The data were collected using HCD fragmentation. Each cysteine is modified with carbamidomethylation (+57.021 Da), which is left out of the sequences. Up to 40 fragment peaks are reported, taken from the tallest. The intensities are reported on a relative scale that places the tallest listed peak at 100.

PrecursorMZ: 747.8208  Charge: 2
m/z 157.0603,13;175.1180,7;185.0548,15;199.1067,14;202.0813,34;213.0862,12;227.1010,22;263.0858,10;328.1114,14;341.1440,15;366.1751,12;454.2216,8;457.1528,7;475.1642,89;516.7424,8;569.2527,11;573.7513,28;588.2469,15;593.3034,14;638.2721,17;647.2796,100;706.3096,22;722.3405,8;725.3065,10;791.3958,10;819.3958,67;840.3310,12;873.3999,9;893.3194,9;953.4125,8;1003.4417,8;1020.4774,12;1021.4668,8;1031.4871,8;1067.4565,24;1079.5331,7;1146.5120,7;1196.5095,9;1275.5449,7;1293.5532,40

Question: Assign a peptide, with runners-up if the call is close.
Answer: SNPENLDHLPDDE
Match probability: 0.99
Runners-up: -

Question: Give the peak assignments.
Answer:
647.2796  y11^2
475.1642  y4
1293.5532  y11
202.0813  b2
1067.4565  y9
706.3096  int(PENLDH)
227.1010  int(PE)
638.2721  b6-NH3
341.1440  int(NPE)
588.2469  y5
185.0548  b2-NH3
328.1114  int(PDD)
199.1067  int(PE-CO)
213.0862  int(PD)
1020.4774  b9
840.3310  y7
366.1751  int(LDH)
569.2527  int(PENLD)
263.0858  y2
725.3065  y6
1196.5095  y10
1003.4417  b9-NH3
953.4125  y8
1275.5449  y11-H2O
457.1528  y4-H2O

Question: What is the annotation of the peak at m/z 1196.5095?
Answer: That peak, m/z 1196.5095, is y10: the last 10 residues (ENLDHLPDDE), charge 1+.